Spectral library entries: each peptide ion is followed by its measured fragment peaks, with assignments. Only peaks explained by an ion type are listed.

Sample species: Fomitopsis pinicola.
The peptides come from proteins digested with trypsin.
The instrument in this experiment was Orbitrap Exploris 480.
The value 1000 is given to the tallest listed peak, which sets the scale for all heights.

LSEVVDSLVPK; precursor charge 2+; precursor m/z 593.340
#1 129.10: 561 [y1-H2O]
#2 147.11: 152 [y1]
#3 173.13: 589 [a2]
#4 183.11: 439 [b2-H2O]
#5 201.12: 729 [b2]
#6 226.16: 150 [y2-H2O]
#7 244.17: 1000 [y2]
#8 298.14: 112 [internal-SEV-H2O]
#9 312.16: 276 [b3-H2O]
#10 316.15: 160 [internal-SEV]
#11 330.16: 126 [b3]
#12 343.23: 179 [y3]
#13 415.22: 163 [internal-SEVV]
#14 658.38: 185 [y6]
#15 757.45: 348 [y7]
#16 856.52: 139 [y8]
#17 1072.59: 205 [y10]
Confidence in the match: 0.99

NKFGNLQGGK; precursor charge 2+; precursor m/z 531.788
#1 129.10: 1000 [y1-H2O]
#2 130.09: 147 [y1-NH3]
#3 147.11: 302 [y1]
#4 186.12: 156 [y2-H2O]
#5 204.13: 117 [y2]
#6 226.12: 332 [b2-NH3]
#7 243.15: 254 [b2]
#8 261.16: 199 [y3]
#9 389.21: 134 [y4]
#10 474.76: 146 [y9++]
#11 673.36: 327 [y7]
#12 820.43: 654 [y8]
Confidence in the match: 0.99